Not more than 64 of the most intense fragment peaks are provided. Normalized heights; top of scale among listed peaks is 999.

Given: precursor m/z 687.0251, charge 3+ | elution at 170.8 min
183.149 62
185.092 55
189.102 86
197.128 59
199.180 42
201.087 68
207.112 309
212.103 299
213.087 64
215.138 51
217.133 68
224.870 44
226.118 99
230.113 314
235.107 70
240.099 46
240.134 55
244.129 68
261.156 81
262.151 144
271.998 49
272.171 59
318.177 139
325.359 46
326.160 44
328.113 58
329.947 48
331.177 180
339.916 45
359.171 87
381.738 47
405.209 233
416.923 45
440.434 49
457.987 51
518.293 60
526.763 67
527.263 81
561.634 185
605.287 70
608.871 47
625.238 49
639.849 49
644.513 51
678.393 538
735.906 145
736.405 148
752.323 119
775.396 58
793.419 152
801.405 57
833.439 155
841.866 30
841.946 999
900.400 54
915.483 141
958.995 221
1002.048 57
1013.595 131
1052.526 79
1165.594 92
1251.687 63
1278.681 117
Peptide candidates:
#1 AASFPDDWRPIATLLSGNK 99%
PTMs: none
Molecular formula: C93H143N25O28
Theoretical neutral mass: 2058.0534 Da
Bond coverage: 11 of 18
Source protein: Glucosamine inositolphosphorylceramide transferase 1 N-terminal domain-containing protein (CT0220, Q8KFV1)
Residues whose order the peaks leave open: W8-R9, P10-L14, N18-K19
Matched peaks: 185.092 [internal-PD-CO]; 197.128 [internal-TL-H2O]; 207.112 [internal-SF-CO]; 212.103 [b3-H2O]; 213.087 [internal-PD]; 215.138 [internal-TL]; 230.113 [b3]; 235.107 [internal-SF]; 244.129 [y2-NH3]; 261.156 [y2]; 318.177 [y3]; 328.113 [internal-PDD]; 359.171 [b4-H2O]; 405.209 [y4]; 518.293 [y5]; 678.393 [y12++]; 735.906 [y13++]; 736.405 [y13++ M+1]; 793.419 [y14++]; 833.439 [y15-NH3++]; 841.946 [y15++]; 915.483 [y16++]; 958.995 [y17++]; 1013.595 [y10]

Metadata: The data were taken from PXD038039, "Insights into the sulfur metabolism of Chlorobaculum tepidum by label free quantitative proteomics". The specimen is from Chlorobaculum tepidum TLS. Recorded for this sample: material: whole cell lysate; time: 40 hours post incubation. Proteolysis: trypsin. The method of fragmentation was HCD.